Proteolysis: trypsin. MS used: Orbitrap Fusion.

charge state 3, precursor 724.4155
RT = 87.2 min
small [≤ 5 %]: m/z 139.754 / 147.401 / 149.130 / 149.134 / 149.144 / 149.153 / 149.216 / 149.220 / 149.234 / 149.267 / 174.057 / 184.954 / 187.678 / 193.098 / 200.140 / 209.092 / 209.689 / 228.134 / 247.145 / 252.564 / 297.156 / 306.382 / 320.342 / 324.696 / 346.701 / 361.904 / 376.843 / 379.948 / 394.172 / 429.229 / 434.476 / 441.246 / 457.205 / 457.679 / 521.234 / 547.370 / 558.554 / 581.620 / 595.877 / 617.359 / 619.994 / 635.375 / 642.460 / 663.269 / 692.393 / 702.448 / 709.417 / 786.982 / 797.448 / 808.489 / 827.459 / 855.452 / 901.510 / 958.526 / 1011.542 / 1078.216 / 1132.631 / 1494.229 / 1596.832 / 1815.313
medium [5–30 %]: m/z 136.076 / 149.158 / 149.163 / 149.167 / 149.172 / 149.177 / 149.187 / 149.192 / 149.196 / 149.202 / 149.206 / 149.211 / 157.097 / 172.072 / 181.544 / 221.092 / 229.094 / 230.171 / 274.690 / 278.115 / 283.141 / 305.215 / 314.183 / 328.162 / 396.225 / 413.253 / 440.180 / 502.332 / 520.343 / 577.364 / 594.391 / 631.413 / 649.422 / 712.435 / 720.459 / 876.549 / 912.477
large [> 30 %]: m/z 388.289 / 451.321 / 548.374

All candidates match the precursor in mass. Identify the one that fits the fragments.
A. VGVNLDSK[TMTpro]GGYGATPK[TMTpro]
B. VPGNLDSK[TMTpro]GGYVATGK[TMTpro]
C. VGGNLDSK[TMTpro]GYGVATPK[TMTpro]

Chosen: C (VGGNLDSK[TMTpro]GYGVATPK[TMTpro]).

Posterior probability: 0.99
Peak labels: 451.321 [y1 +K[TMTpro]] | 548.374 [y2 +P] | 274.690 [y2++] | 649.422 [y3 +T] | 720.459 [y4 +A] | 876.549 [y6 +GV] | 808.489 [y10++] | 157.097 [b2 +VG] | 328.162 [b4 +GN] | 441.246 [b5 +L] | 1132.631 [b9] | 631.413 [y3-H2O] | 702.448 [y4-H2O] | 413.253 [a5] | 228.134 [internal GVA] | 229.094 [internal GGN] | 278.115 [internal GYG] | 577.364 [internal SK[TMTpro]G] | 692.393 [internal DSK[TMTpro]G] | 136.076 [imm Y] | 305.215 [cleaved tag]